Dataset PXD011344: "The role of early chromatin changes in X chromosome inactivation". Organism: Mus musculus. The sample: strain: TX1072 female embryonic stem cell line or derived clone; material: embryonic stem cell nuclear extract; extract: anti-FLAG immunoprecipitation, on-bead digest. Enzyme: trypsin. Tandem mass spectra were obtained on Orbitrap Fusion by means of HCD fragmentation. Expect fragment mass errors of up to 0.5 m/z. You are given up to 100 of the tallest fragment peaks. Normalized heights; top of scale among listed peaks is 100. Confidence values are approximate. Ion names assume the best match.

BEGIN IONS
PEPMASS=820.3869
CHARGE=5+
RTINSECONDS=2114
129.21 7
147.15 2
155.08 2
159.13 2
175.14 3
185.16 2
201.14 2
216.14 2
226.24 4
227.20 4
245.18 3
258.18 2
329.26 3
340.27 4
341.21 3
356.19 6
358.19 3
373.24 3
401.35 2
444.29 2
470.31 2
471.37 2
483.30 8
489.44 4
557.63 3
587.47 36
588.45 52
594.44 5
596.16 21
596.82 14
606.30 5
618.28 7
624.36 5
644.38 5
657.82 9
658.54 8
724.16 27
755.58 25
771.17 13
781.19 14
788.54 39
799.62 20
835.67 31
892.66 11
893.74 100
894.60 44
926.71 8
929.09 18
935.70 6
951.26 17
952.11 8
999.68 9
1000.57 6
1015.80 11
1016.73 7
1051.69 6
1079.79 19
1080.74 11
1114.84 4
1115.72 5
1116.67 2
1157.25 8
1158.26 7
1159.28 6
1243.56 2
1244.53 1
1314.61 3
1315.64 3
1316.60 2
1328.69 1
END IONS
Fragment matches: 175.14 [y1]; 329.26 [y3]; 594.44 [y6]; 489.44 [y9++]; 724.16 [y13++]; 781.19 [y14++]; 893.74 [y17++]; 951.26 [y18++]; 1015.80 [y19++]; 1079.79 [y21++]; 929.09 [y27+++]; 644.38 [b6]; 358.19 [b7++]; 1243.56 [b12]; 1314.61 [b13]; 657.82 [b13++]; 771.17 [b15++]; 835.67 [b16++]; 935.70 [b18++]; 999.68 [b20++]; 1157.25 [b23++]; 159.13 [a2]; 1244.53 [b12 isotope]; 1315.64 [b13 isotope]
Match: ADKDVDAGRGEEAPEELSAGAEDPGANPQEDVQRPPAPGR
Chance of being right: 0.99
Modified residues: none
Chemical formula: C168H265N53O67
Monoisotopic mass: 4096.8958 Da
Precursor mass error: +0.6 ppm
Share of listed intensity explained: 43%
Backbone bonds with an ion: 18 of 39
Source protein: ATP-dependent RNA helicase DDX51 (Ddx51, Q6P9R1)
Position in protein: 94-133
Residues whose order the peaks leave open: A1-D6, G8-E12, P14-E15, L17-S18, P24-A26, P28-D31, V32-R34, P35-A37, P38-G39